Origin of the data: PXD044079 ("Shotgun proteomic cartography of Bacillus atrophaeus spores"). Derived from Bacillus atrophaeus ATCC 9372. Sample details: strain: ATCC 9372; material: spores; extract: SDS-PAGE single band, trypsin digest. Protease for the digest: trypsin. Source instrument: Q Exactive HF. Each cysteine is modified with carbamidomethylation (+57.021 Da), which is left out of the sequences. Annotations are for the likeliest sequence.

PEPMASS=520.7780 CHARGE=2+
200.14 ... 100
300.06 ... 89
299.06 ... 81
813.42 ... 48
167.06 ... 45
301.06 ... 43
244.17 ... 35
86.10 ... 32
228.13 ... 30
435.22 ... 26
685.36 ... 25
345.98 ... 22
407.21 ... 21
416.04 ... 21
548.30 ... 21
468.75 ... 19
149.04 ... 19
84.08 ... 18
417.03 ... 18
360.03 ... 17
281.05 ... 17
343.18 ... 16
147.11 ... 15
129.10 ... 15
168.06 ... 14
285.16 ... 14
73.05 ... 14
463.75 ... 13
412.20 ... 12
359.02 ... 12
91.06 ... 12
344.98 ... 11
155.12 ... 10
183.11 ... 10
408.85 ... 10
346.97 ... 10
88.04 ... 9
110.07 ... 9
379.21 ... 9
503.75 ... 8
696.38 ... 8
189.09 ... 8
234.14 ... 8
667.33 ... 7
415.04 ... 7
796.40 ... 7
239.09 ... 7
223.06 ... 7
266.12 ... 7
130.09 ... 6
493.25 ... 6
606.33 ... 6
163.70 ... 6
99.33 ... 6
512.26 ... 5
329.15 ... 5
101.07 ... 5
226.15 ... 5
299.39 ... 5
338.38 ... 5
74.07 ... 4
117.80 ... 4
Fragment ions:
* 147.11 = y1 +K
* 234.14 = y2 +S
* 435.22 = y4 +SN
* 548.30 = y5 +L
* 685.36 = y6 +H
* 343.18 = y6²⁺
* 813.42 = y8 +GA
* 407.21 = y8²⁺
* 463.75 = y9²⁺ +L
* 228.13 = b2 +NL
* 285.16 = b3 +G
* 493.25 = b5 +AH
* 606.33 = b6 +L
* 129.10 = y1-H2O
* 130.09 = y1-NH3
* 796.40 = y8-NH3
* 200.14 = a2
* 512.26 = precursor-NH3²⁺
* 266.12 = int. GAH
* 379.21 = int. LGAH
* 84.08 = K-NH3 immonium
* 86.10 = L/I immonium
* 110.07 = H immonium
Call: NLGAHLSNSK
Conf.: very strong, 99%
Chemical formula: C43H73N15O15; Calculated mass: 1039.5411 Da; Precursor error: +0.4 ppm; Bonds covered: 8 of 9; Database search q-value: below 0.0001; Protein match: Glycosyltransferase (BATR1942_14760, A0ABM5M178); Position in protein: 110-119; Organism: Bacillus atrophaeus; Residues the ladder does not order: S7-N8